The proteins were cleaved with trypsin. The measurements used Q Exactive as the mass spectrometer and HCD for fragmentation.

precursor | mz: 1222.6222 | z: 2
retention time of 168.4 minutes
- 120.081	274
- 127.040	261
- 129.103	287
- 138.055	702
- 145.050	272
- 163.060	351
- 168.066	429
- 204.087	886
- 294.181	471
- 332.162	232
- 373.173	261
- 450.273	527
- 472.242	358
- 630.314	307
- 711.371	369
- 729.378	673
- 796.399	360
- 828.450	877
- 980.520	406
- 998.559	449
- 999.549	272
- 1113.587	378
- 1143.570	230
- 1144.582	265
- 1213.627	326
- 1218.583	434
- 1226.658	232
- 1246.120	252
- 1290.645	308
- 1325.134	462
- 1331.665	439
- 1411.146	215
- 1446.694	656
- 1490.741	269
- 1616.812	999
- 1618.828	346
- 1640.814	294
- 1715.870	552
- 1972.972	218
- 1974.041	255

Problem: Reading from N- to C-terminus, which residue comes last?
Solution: K = lysine.

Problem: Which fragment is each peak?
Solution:
1616.812  y15
828.450  b8
729.378  b7
1446.694  y13
1715.870  y16
450.273  y4
294.181  y2
998.559  b10
1331.665  y12
1218.583  y11
1113.587  b11
711.371  b7-18
796.399  y7
472.242  b4
1213.627  prec-18^2+
630.314  b6
129.103  y1-18
120.081  imm. F
1144.582  y10-18 M+1
373.173  b3
1226.658  b12
1143.570  y10-18
1972.972  y19

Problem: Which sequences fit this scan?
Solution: KEDVGTVVGIDLGTTYSC[Carbamidomethyl]VGVFK
Assignment confidence: near certain

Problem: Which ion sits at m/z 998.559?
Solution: At m/z 998.559 the ion is b10, which denotes the first 10 residues (KEDVGTVVGI), charge 1+.

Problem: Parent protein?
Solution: Endoplasmic reticulum chaperone BiP (HSPA5, Q90593, Gallus gallus), residues 22 to 44; it is shared, with other genes numbering 7.

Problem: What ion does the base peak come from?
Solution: It is y15 at m/z 1616.812: the last 15 residues (GIDLGTTYSCVGVFK), charge 1+.

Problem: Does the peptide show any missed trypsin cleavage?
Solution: The sequence shows 1: after K1.